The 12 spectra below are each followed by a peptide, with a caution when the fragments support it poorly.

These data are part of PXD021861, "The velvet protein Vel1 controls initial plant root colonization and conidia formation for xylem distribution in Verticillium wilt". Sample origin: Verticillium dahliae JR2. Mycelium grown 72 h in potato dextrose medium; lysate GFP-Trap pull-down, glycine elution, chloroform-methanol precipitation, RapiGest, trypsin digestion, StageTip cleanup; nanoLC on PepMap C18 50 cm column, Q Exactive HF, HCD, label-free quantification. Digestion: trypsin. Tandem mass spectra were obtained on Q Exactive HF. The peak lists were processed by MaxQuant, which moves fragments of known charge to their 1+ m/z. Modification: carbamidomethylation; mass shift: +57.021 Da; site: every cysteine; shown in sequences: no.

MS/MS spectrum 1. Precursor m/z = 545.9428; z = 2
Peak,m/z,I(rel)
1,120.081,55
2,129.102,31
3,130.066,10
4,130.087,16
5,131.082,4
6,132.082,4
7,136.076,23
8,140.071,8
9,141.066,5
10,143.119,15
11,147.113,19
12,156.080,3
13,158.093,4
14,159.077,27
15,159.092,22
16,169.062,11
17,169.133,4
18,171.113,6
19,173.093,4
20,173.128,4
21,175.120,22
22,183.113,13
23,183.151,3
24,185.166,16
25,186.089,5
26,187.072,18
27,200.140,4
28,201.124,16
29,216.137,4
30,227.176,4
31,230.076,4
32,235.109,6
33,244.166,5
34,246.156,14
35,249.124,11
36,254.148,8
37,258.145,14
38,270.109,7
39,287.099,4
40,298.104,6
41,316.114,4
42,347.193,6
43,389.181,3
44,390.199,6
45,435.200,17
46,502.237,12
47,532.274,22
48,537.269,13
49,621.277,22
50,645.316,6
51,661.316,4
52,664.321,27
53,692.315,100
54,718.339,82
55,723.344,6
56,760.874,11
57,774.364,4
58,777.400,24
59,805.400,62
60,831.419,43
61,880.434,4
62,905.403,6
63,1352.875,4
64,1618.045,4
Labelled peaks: -
Leading candidate: unassigned

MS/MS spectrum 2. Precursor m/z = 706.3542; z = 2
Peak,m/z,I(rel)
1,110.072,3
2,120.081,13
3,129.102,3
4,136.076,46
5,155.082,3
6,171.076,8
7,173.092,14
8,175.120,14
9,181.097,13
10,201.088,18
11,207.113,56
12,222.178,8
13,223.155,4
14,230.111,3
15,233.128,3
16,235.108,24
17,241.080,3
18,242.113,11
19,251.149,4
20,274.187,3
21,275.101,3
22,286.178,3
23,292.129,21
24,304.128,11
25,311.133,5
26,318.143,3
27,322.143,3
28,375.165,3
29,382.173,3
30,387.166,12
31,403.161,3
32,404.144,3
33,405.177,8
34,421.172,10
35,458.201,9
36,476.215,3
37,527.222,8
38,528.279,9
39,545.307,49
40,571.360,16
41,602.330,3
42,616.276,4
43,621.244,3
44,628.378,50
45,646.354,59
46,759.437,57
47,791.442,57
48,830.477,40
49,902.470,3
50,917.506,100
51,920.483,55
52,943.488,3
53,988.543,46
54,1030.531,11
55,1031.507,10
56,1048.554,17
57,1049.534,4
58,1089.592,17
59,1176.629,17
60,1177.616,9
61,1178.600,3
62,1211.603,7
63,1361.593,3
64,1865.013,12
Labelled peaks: -
Leading candidate: no peptide assigned

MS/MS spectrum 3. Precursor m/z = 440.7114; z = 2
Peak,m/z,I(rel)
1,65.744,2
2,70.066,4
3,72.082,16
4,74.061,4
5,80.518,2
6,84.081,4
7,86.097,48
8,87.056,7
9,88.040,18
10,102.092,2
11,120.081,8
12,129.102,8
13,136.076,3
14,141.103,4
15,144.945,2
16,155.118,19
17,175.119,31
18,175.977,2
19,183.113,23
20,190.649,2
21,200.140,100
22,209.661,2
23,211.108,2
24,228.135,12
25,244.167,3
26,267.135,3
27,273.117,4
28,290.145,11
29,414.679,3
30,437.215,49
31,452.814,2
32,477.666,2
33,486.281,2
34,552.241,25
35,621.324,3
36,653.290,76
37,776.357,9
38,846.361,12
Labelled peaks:
y1 +R 175.119
y2 +D 290.145
y3 +F 437.215
y4 +D 552.241
y5 +T 653.290
b2 +NL 228.135
y2-NH3 273.117
b2-NH3 211.108
a1 87.056
a2 200.140
Imm-T 74.061
Imm-L/I 86.097
Imm-D 88.040
Imm-F 120.081
Leading candidate: NLTDFDR (90%)
Calculated monoisotopic mass: 879.4086 Da
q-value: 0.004
Order not shown by the fragments: N1-L2

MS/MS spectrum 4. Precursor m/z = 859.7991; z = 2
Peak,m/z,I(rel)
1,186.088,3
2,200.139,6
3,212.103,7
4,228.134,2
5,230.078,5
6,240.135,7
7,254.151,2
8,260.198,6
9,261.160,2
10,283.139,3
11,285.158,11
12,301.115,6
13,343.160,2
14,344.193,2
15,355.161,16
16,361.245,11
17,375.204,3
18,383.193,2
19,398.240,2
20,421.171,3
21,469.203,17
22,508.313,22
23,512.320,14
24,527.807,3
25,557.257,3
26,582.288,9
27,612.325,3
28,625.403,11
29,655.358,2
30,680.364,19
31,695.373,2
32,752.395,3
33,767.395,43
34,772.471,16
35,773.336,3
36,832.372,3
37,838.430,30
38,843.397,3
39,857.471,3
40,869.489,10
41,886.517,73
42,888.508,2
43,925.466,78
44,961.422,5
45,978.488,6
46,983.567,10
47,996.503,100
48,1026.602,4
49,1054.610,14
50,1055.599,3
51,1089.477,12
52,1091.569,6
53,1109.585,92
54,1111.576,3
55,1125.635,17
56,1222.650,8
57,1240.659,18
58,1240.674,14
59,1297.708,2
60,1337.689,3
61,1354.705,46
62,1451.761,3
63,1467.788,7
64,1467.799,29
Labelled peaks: -
Leading candidate: no peptide assigned

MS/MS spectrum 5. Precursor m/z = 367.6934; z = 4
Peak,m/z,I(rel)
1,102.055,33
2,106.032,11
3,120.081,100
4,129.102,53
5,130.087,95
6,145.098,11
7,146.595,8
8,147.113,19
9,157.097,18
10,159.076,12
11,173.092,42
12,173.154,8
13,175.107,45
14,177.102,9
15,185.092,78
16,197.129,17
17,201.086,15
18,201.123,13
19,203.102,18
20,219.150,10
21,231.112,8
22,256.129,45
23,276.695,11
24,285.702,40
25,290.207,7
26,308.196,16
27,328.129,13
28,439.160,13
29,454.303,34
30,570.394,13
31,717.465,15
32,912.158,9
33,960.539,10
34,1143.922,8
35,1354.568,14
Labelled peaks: -
Leading candidate: no confident match

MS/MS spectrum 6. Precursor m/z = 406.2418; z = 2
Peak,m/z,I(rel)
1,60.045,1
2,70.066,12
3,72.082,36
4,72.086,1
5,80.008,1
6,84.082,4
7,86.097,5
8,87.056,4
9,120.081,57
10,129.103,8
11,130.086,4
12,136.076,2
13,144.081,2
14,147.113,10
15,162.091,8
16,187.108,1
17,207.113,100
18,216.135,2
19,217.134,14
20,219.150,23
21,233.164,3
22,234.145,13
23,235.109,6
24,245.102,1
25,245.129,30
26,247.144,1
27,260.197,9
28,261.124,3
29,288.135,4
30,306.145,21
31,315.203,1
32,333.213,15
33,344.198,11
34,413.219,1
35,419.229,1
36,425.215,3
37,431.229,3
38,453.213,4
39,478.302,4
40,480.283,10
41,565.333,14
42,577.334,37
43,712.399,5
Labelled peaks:
y1 +K 147.113
y2 +I 260.197
y4 +AF 478.302
y5 +S 565.333
y6 +F 712.399
b2 +VF 247.144
y1-H2O 129.103
y1-NH3 130.086
a2 219.150
int. FSA-H2O 288.135
int. FSA 306.145
int. SAFI 419.229
int. FSAF 453.213
Imm-S 60.045
Imm-V 72.082
Imm-K-NH3 84.082
Imm-L/I 86.097
Imm-F 120.081
Leading candidate: VFSAFIK (80%) / other (20%)

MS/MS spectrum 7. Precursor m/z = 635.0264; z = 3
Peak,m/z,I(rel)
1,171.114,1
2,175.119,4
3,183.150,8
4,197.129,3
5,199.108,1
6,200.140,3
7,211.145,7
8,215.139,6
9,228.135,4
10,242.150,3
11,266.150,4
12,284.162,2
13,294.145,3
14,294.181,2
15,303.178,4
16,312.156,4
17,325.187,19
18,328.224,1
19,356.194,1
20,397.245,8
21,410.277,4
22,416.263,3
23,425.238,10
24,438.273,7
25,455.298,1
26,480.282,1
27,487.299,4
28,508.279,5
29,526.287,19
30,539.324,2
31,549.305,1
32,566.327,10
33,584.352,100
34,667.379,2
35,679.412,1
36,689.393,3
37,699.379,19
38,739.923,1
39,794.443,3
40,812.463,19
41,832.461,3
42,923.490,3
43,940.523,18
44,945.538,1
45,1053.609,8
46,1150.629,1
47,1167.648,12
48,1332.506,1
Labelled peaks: -
Leading candidate: not identified

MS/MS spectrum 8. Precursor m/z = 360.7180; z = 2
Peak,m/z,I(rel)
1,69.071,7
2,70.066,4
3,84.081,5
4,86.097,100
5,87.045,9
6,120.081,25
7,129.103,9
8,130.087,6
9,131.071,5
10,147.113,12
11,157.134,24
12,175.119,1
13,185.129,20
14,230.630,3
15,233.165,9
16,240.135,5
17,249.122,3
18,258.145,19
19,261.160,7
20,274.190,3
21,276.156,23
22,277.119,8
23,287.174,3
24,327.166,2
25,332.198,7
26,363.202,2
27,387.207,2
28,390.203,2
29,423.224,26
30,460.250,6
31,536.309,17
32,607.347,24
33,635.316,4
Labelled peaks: -
Leading candidate: no reliable match

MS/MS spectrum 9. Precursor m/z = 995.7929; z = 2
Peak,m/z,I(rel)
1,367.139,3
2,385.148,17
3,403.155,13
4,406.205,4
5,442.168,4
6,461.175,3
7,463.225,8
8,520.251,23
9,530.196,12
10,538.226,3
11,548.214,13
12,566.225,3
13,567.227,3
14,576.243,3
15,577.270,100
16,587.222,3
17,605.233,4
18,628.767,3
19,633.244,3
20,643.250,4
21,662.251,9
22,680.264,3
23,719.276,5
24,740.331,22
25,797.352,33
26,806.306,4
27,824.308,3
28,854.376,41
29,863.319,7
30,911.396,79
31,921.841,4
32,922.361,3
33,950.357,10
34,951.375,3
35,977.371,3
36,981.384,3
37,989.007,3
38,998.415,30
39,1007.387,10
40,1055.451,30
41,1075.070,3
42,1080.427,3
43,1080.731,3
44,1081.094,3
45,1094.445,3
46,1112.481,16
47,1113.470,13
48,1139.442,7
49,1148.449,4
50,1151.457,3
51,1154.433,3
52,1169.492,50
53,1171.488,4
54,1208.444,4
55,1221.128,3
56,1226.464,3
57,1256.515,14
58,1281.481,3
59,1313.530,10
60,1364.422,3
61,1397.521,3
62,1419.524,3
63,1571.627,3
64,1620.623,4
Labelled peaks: -
Leading candidate: no confident match

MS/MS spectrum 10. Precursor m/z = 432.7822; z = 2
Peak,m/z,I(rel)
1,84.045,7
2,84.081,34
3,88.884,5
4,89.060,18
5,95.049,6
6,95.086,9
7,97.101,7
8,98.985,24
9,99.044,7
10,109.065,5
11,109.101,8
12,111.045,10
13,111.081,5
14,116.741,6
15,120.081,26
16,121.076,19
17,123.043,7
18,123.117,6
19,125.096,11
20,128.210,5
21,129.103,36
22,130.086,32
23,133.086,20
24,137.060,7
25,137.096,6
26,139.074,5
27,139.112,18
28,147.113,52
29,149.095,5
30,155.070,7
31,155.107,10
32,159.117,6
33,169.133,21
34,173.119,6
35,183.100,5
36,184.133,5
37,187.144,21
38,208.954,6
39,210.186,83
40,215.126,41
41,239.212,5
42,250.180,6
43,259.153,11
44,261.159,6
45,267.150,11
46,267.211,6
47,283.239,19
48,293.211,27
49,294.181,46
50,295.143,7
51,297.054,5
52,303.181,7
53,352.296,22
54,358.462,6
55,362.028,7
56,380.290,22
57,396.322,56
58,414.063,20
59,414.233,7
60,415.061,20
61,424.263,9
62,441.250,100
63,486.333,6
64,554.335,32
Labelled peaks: -
Leading candidate: no confident match

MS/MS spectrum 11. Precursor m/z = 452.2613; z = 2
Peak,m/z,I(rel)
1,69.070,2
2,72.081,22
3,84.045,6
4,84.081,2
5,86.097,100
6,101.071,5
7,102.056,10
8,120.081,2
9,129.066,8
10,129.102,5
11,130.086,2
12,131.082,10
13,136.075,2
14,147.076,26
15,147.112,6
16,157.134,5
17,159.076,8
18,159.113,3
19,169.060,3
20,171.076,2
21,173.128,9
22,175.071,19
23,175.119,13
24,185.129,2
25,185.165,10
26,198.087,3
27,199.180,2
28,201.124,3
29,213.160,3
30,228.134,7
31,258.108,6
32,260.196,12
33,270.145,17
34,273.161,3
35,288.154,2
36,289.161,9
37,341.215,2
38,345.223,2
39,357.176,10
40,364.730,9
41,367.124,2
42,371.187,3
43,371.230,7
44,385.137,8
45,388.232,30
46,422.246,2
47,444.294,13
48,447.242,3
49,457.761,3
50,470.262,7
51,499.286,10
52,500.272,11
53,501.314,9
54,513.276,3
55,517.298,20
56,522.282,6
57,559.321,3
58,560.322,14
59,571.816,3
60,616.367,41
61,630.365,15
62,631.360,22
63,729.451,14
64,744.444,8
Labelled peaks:
y1 +K 147.112
y2 +L 260.196
y4 +QE 517.298
y5 +V 616.367
y6 +I 729.451
b2 +SS 175.071
b3 +I 288.154
y1-H2O 129.102
y1-NH3 130.086
y3-H2O 371.230
y4-H2O 499.286
y4-NH3 500.272
b3-H2O 270.145
a2 147.076
int. SI-CO 173.128
int. IV-CO 185.165
int. SI 201.124
int. IV 213.160
int. VQ 228.134
int. QE 258.108
int. VQE 357.176
int. IVQE 470.262
Imm-V 72.081
Imm-E-H2O 84.045
Imm-K-NH3 84.081
Imm-L/I 86.097
Imm-Q 101.071
Imm-E 102.056
Leading candidate: SSIVQELK (80%) / other (20%)

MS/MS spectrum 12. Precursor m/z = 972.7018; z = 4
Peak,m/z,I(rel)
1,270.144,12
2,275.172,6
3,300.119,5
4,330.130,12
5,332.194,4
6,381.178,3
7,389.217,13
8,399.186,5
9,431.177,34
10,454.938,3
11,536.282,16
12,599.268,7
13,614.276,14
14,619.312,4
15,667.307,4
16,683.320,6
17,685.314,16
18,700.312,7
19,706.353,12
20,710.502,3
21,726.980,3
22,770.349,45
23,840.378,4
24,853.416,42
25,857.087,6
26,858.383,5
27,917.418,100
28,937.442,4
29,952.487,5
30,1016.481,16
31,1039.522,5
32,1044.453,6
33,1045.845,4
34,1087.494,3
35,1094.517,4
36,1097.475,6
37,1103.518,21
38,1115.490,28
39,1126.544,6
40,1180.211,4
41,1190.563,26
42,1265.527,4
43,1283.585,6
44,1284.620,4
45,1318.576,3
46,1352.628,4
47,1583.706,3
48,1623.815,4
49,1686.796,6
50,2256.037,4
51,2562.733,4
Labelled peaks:
y3 +GAK 275.172
y4 +G 332.194
y5 +G 389.217
y6 +F 536.282
y7 +M(+15.99) 683.320
y8 +S 770.349
y9 +F 917.418
y10 +V 1016.481
y11 +S 1103.518
y12 +S 1190.563
y17 1686.796
b3 +AEE 330.130
b4 +T 431.177
b6 +PA 599.268
b7 +T 700.312
b9 +GT 858.383
b11 +AD 1044.453
b12 +A 1115.490
b14 +PA 1283.585
y8-CH4SO 706.353
y9-CH4SO 853.416
y10-CH4SO 952.487
y11-CH4SO 1039.522
b9-H2O 840.378
b12-H2O 1097.475
a12 1087.494
int. TPA 270.144
int. ETPA 399.186
Leading candidate: AEETPATGTADAPATESTGEADKPVTAQSSVFSM(+15.99)FGGGAK (90%)
Calculated monoisotopic mass: 3886.7691 Da
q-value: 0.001
Order not shown by the fragments: A1-E3, P5-A6, G8-T9, A10-D11, P13-A14, T15-K23, P24-Q28, G38-K40